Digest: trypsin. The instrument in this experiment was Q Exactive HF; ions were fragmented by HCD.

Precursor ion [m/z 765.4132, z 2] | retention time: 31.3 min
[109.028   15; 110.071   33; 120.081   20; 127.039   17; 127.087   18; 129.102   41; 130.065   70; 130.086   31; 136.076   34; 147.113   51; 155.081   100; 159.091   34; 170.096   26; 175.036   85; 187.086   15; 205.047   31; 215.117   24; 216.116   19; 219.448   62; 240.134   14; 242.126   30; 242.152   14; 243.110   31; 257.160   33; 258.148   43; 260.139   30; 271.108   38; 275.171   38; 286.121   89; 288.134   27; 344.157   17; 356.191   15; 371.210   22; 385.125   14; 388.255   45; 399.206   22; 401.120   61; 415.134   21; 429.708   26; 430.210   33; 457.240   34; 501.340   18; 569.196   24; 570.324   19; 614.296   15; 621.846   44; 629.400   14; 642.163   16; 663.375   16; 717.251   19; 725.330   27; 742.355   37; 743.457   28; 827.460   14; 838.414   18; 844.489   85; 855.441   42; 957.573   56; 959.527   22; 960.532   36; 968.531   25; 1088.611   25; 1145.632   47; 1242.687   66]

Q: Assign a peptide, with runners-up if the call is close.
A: WTPGMLTNQIIQK
Certainty: 99%

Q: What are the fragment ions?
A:
ion	m/z
PGM internal	286.121
y7+	844.489
y11+	1242.687
y8+	957.573
y1+	147.113
y10+	1145.632
y3+	388.255
y11++	621.846
y2-NH3+	258.148
y1-H2O+	129.102
y2+	275.171
imm W	159.091
LTNQ internal	457.240
y2-H2O+	257.160
y1-NH3+	130.086
a2+	260.139
b2+	288.134
y9+	1088.611
PGML internal	399.206
y4+	501.340
TNQ internal	344.157
PGMLTN internal	614.296
NQI internal	356.191
y5+	629.400
y7-NH3+	827.460

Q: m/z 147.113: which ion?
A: m/z 147.113 is due to y1+, that is, the last residue (K), charge 1+.

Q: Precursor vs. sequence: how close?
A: Computed m/z 765.4109, giving +3.0 ppm error.